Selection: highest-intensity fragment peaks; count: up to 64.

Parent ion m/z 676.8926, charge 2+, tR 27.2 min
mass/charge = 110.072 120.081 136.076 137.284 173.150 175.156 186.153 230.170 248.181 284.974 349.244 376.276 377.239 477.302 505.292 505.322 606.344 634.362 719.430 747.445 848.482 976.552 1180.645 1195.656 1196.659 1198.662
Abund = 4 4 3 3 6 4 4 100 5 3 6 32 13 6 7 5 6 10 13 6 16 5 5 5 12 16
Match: (tmt)-FQTIEEK(tmt) - 99%
PTMs: a TMT 6/10/11-plex tag on the N-terminus and a TMT 6/10/11-plex tag on K7; Elemental formula: C56[13C]8H103N11[15N]2O18; Theoretical neutral mass: 1351.7753 Da; Share of listed intensity explained: 69%; Backbone bonds with an ion: 5 of 6; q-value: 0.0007; From protein: Large ribosomal subunit protein uL3 (rpl3, Q6Q418); Organism: Danio rerio; Neutral mass: 1351.771 Da
Identified fragments: 120.081: F immonium, 230.170: tag ion, 349.244: a1, 376.276: y1, 377.239: b1, 477.302: a2, 505.322: y2, 606.344: b3, 634.362: y3, 719.430: b4, 747.445: y4, 976.552: y6

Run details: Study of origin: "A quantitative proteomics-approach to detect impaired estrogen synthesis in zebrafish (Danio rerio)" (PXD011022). This one is from Danio rerio. Sample conditions: material: testis; time: 21 days exposure. Proteolysis was carried out with trypsin. Recorded on Q Exactive.